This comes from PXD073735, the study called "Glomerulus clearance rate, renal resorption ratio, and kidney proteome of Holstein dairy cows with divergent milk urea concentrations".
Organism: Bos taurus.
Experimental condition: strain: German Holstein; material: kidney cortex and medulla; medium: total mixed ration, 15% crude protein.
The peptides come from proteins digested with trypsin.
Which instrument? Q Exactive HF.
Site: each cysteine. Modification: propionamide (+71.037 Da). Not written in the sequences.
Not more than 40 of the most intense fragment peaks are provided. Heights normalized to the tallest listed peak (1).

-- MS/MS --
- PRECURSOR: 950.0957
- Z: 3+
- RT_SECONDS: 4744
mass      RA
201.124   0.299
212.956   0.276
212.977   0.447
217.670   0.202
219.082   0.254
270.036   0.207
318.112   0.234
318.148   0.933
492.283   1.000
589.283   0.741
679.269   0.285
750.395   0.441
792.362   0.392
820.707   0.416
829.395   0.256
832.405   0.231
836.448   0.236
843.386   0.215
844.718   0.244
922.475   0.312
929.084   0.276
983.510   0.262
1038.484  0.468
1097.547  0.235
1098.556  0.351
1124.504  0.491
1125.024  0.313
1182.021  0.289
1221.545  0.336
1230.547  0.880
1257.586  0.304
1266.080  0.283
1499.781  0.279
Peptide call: VAM(+15.99)APDGN(+0.98)GGLYSALEDHQILEDMER
P(correct): 0.90
PTMs: oxidation on M3 and deamidation on N8; Molecular formula: C119H186N32O45S2; Calculated mass: 2847.2691 Da; Precursor mass error: -1.4 ppm; Cleavages seen: 8 of 25; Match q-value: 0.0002; From protein: UDP-N-acetylglucosamine pyrophosphorylase 1 like 1 (UAP1L1, A0AAA9SCQ9); Position in protein: 219-244; Taxon: Bos taurus; Order not fixed by the main ion series: V1-M3, G7-N8, G9-Y12, S13-I20, E22-R26
Peak annotations:
y5: 679.27
y6: 792.36
y14²⁺: 843.39
y18²⁺: 1038.48
y20²⁺: 1124.50
y21²⁺: 1182.02
y22²⁺: 1230.55
y23²⁺: 1266.08
b3: 318.15
y22-H2O²⁺: 1221.55